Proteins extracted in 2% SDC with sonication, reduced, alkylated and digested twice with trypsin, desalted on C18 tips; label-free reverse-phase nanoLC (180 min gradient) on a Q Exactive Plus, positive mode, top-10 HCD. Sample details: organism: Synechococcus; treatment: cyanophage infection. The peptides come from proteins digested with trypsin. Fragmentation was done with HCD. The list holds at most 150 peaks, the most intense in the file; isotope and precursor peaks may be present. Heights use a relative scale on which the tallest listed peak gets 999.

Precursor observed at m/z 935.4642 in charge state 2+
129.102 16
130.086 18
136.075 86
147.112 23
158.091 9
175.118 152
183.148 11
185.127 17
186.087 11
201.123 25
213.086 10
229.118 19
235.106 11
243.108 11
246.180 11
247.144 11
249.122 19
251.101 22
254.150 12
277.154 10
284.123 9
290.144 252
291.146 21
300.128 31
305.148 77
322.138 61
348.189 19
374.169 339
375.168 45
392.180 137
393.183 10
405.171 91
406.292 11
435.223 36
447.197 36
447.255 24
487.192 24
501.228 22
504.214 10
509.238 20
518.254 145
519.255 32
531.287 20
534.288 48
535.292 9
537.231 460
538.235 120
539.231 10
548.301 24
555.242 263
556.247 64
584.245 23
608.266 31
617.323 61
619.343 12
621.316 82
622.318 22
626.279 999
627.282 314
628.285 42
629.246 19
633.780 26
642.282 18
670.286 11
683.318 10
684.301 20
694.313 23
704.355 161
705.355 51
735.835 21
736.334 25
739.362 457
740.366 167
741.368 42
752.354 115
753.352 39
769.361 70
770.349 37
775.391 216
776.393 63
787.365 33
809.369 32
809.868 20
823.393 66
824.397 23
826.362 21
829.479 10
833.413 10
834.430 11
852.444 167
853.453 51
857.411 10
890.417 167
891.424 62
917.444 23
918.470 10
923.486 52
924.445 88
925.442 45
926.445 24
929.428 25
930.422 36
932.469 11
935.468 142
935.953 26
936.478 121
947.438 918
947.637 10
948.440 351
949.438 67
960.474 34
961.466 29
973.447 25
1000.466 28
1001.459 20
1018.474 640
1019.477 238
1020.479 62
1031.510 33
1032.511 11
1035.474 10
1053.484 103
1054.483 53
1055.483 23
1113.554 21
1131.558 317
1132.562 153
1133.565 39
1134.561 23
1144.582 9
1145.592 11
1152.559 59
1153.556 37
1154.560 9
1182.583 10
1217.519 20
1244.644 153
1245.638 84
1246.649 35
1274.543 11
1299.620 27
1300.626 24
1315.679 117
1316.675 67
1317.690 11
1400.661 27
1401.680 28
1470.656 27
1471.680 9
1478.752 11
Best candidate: (fo)-YISYALLAGDASVLDDR - 90%
Molecular formula: C83H128N20O29
Precursor error: -0.9 ppm
Matched intensity: 78%
Cleavages seen: 15 of 16
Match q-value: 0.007
Precursor neutral mass: 1868.914 Da
Order taken from the database: Y1-I2
Assigned peaks: 136.075 [immonium Y] | 158.091 [y1-NH3] | 175.118 [y1] | 185.127 [internal AL] | 201.123 [internal IS] | 229.118 [internal LD] | 235.106 [internal YA] | 251.101 [internal SY] | 277.154 [a2] | 290.144 [y2] | 291.146 [y2 iso1] | 305.148 [b2] | 322.138 [internal SYA] | 348.189 [internal YAL] | 374.169 [b3-H2O] | 392.180 [b3] | 393.183 [b3 iso1] | 405.171 [y3] | 435.223 [internal ISYA] | 501.228 [y4-NH3] | 518.254 [y4] | 519.255 [y4 iso1] | 537.231 [b4-H2O] | 538.235 [b4-H2O iso1] | 555.242 [b4] | 556.247 [b4 iso1] | 608.266 [b5-H2O] | 617.323 [y5] | 626.279 [b5] | 627.282 [b5 iso1] | 628.285 [b5 iso2] | 704.355 [y6] | 705.355 [y6 iso1] | 739.362 [b6] | 740.366 [b6 iso1] | 741.368 [b6 iso2] | 775.391 [y7] | 776.393 [y7 iso1] | 834.430 [b7-H2O] | 852.444 [b7] | 853.453 [b7 iso1] | 890.417 [y8] | 891.424 [y8 iso1] | 923.486 [b8] | 929.428 [y9-H2O] | 947.438 [y9] | 948.440 [y9 iso1] | 949.438 [y9 iso2] | 1000.466 [y10-H2O] | 1018.474 [y10] | 1019.477 [y10 iso1] | 1020.479 [y10 iso2] | 1113.554 [y11-H2O] | 1131.558 [y11] | 1132.562 [y11 iso1] | 1133.565 [y11 iso2] | 1134.561 [y11 iso3] | 1244.644 [y12] | 1245.638 [y12 iso1] | 1246.649 [y12 iso2] | 1315.679 [y13] | 1316.675 [y13 iso1] | 1478.752 [y14]